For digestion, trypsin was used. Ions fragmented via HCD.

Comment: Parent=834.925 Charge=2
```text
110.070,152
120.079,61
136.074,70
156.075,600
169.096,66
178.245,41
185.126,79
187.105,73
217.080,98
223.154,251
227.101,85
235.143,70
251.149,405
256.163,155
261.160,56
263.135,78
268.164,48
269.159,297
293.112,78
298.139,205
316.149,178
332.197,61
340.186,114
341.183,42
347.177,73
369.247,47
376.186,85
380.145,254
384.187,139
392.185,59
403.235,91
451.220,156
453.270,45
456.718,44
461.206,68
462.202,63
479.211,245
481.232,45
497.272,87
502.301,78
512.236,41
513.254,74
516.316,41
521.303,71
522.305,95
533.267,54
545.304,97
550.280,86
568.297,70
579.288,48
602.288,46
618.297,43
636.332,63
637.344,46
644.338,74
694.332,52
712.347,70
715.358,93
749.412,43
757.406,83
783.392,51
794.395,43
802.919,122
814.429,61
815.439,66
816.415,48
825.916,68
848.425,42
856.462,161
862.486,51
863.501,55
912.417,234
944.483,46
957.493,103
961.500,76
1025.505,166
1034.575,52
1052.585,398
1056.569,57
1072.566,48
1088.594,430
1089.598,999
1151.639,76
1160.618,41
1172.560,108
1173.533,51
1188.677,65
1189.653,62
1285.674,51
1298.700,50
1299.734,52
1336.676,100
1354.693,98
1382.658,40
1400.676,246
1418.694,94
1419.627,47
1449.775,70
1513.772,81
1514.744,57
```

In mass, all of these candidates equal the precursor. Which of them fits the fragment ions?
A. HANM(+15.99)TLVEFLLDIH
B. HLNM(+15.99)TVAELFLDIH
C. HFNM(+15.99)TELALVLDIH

Choice B, HLNM(+15.99)TVAELFLDIH. Counting the matched b and y ions gives 11 for A, 20 for B and 8 for C.

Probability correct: 99%
Explained peaks: 110.070 = immonium H; 120.079 = immonium F; 156.075 = y1; 223.154 = a2; 251.149 = b2; 269.159 = y2; 347.177 = b3-H2O; 376.186 = internal-FLD; 384.187 = y3; 456.718 = b8 2+; 462.202 = internal-NM(+15.99)TV; 497.272 = y4; 512.236 = b4; 513.254 = b9 2+; 644.338 = y5; 694.332 = b6-H2O; 712.347 = b6; 783.392 = b7; 802.919 = parent-CH4SO 2+; 825.916 = parent-H2O 2+; 848.425 = b8-CH4SO; 912.417 = b8; 957.493 = y8; 961.500 = b9-CH4SO; 1025.505 = b9; 1056.569 = y9; 1172.560 = b10; 1285.674 = b11; 1336.676 = b12-CH4SO; 1354.693 = y12-CH4SO; 1382.658 = b12-H2O; 1400.676 = b12; 1418.694 = y12; 1449.775 = b13-CH4SO; 1513.772 = b13; 1514.744 = y13-NH3